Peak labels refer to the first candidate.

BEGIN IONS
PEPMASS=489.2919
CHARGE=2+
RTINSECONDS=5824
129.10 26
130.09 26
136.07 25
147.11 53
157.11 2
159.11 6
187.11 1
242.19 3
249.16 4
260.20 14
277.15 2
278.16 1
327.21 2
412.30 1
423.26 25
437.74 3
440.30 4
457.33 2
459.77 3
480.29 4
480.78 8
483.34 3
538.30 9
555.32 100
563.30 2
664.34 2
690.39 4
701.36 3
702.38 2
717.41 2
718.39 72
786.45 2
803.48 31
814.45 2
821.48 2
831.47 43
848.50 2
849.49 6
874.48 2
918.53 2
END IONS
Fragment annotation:
147.11: y1 +K
260.20: y2 +L
423.26: y3 +Y
821.48: y7
327.21: b3 +RGL
440.30: b4 +L
555.32: b5 +D
278.16: b5²⁺
718.39: b6 +Y
831.47: b7 +L
129.10: y1-H2O
130.09: y1-NH3
242.19: y2-H2O
701.36: b6-NH3
814.45: b7-NH3
412.30: a4
690.39: a6
803.48: a7
480.29: parent-H2O²⁺
480.78: parent-NH3²⁺
249.16: internal YL-CO
277.15: internal YL
136.07: Y immonium
Top candidate: RGLLDYLK, very high, 99%
Modified residues: none | Monoisotopic mass: 976.5706 Da | Error: -1.3 ppm | Explained intensity: 90% | Cleavages seen: 6 of 7 | Precursor neutral mass: 976.569 Da | Stretches of unproven order: G2-L3

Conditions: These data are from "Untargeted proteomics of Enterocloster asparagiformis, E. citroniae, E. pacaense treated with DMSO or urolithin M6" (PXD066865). Sample conditions: material: cell lysate; treatment: vehicle (DMSO); time: 4 h. The proteins had been digested by trypsin. Spectra were acquired on Orbitrap Fusion.